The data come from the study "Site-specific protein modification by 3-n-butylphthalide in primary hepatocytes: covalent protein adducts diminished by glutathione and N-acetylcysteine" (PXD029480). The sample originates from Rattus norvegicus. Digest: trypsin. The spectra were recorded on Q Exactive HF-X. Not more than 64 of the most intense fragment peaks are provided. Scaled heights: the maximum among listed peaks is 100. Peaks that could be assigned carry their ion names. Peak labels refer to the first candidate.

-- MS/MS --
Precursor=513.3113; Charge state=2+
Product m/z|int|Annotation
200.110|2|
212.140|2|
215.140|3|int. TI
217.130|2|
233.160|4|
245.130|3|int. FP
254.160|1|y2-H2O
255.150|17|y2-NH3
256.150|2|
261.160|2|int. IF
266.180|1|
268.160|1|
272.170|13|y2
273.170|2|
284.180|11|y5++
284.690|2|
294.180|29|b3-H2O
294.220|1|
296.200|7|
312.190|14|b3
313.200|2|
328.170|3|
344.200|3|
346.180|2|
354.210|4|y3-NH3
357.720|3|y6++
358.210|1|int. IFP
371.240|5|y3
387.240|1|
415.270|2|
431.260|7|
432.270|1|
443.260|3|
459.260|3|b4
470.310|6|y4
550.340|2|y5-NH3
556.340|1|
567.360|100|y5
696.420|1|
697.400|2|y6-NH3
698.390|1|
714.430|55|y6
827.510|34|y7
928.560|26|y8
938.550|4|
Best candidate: PTIFPVVPR
Certainty: 0.99
Close rivals: -
PTMs: none; Molecular formula: C50H80N12O11; Theoretical neutral mass: 1024.6070 Da; Precursor error: +1.1 ppm; Matched intensity: 85%; Bonds covered: 7 of 8; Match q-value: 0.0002; Order not fixed by the main ion series: P8-R9